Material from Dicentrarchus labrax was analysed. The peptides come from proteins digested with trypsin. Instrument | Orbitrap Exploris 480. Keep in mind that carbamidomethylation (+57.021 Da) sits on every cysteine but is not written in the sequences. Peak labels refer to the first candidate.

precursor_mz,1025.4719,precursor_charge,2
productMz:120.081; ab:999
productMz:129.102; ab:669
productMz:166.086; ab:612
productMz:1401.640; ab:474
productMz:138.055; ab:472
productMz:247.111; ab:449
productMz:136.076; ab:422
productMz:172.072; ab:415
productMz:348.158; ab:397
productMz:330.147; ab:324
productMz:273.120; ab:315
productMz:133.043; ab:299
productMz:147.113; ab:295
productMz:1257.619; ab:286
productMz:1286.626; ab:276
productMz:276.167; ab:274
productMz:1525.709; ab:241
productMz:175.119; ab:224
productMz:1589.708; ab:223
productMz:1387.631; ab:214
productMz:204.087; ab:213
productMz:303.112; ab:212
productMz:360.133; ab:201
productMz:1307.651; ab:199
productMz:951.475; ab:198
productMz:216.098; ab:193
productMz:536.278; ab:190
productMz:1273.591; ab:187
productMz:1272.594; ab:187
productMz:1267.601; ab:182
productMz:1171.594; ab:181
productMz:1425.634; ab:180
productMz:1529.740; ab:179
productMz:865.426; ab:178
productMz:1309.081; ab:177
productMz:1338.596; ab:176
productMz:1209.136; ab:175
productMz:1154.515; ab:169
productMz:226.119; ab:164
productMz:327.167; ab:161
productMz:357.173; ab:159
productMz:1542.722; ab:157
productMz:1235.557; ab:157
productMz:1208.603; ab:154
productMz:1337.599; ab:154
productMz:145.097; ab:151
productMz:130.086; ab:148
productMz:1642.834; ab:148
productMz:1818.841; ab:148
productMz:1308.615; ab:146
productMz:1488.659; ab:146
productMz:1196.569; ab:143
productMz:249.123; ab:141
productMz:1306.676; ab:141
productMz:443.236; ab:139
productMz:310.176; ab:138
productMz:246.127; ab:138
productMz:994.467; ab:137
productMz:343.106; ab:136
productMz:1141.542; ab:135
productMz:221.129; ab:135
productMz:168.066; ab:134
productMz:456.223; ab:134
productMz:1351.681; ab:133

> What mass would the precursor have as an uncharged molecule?
2048.929 Da, which is the difference m/z − 1.00728 multiplied by 2.

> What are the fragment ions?
120.081: immonium F
129.102: y1-H2O
130.086: y1-NH3
147.113: y1
247.111: b2
330.147: b3-H2O
348.158: b3
360.133: NNM internal
443.236: b4-H2O
536.278: y4
994.467: y8
1141.542: y9
1272.594: y10
1273.591: y10 13C
1387.631: y11
1488.659: y12
1525.709: y13-CH4SO
1589.708: y13

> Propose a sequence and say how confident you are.
VM[+15.9949]TITTDMFNNMVEM[+15.9949]IK (prob. 95%)

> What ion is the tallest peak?
m/z 120.081 is due to immonium F, that is, the immonium ion of phenylalanine.

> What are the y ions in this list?
y1, y4, y8, y9, y10, y11, y12 and y13.